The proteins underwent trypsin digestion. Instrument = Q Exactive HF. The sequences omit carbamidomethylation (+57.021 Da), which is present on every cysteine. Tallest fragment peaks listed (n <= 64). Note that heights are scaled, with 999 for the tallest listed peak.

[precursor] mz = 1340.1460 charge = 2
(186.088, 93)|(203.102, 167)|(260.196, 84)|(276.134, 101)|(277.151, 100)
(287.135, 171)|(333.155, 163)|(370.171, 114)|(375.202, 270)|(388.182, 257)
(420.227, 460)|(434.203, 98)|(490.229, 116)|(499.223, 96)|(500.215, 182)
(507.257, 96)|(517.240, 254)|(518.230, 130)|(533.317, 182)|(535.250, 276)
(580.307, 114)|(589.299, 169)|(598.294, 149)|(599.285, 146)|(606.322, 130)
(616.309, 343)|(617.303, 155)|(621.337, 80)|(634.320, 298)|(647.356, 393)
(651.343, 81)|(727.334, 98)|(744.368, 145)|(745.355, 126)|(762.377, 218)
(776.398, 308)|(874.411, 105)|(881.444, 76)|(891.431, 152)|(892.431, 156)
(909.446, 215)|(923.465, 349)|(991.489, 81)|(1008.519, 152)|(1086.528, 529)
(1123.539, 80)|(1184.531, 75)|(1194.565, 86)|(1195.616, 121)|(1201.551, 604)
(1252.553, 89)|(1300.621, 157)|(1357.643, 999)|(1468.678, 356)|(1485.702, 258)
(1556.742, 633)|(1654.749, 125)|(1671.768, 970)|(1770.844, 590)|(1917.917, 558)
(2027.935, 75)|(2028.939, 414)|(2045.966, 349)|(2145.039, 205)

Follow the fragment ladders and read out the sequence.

The neutral mass of the precursor (m/z 1340.1460, 2+) is 2678.277 Da.

The y series is read from the C-terminus and starts from water plus a proton (19.018):
y2 260.196: +241.178 = perhaps K + L/I (order unknown)
y3 420.227: +160.031 = C(+57.02)
y4 533.317: +113.090 = L/I
y5 647.356: +114.039 = N
y6 776.398: +129.042 = E
y7 923.465: +147.067 = F
y8 1086.528: +163.063 = Y
y9 1201.551: +115.023 = D
y10 1300.621: +99.070 = V
y11 1357.643: +57.022 = G
y12 1485.702: +128.059 = Q
y13 1556.742: +71.040 = A
y14 1671.768: +115.026 = D
y15 1770.844: +99.076 = V
y16 1917.917: +147.073 = F
y17 2045.966: +128.049 = Q
y18 2145.039: +99.073 = V
From: last y ion; to: whole peptide (MH+); difference: 534.25 = unidentified residues

In the b series, reading runs from the N-terminus and begins at a proton (1.007):
b2 203.102: +202.095 = perhaps A + M, or T + T (order unknown)
b4 388.182: +185.080 = perhaps A + N, or G + Q (order unknown)
b5 535.250: +147.068 = F
b6 634.320: +99.070 = V
b7 762.377: +128.057 = Q
b8 909.446: +147.069 = F
b9 1008.519: +99.073 = V
b10 1123.539: +115.020 = D

What the steps support is [202.095][185.080]FVQFVDAQGVDYFENLC[241.178]; they leave the rest open. Leu and Ile weigh the same, so both are written L.

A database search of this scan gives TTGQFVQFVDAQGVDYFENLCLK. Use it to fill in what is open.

TT accounts for the 202.095 gap (calc. 202.095).
GQ accounts for the 185.080 gap (calc. 185.080).
LK accounts for the 241.178 gap (calc. 241.179).
Peptide mass: 2678.269 Da (calculated).

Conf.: 0.99
Matched peaks: 260.196 -> y2+; 420.227 -> y3+; 533.317 -> y4+; 647.356 -> y5+; 776.398 -> y6+; 923.465 -> y7+; 1086.528 -> y8+; 1201.551 -> y9+; 1300.621 -> y10+; 1357.643 -> y11+; 1485.702 -> y12+; 1556.742 -> y13+; 1671.768 -> y14+; 1770.844 -> y15+; 1917.917 -> y16+; 2045.966 -> y17+; 2145.039 -> y18+; 203.102 -> b2+; 388.182 -> b4+; 535.250 -> b5+; 634.320 -> b6+; 762.377 -> b7+; 909.446 -> b8+; 1008.519 -> b9+; 1123.539 -> b10+; 1184.531 -> y9-NH3+; 1468.678 -> y12-NH3+; 1654.749 -> y14-NH3+; 2027.935 -> y17-H2O+; 2028.939 -> y17-NH3+; 370.171 -> b4-H2O+; 517.240 -> b5-H2O+; 518.230 -> b5-NH3+; 616.309 -> b6-H2O+; 744.368 -> b7-H2O+; 745.355 -> b7-NH3+; 891.431 -> b8-H2O+; 991.489 -> b9-NH3+; 507.257 -> a5+; 606.322 -> a6+; 186.088 -> internal GQ; 276.134 -> internal QF; 287.135 -> internal TGQ; 333.155 -> internal GQF; 375.202 -> internal QFV; 434.203 -> internal TGQF; 490.229 -> internal QFVD; 892.431 -> b8-H2O+ isotope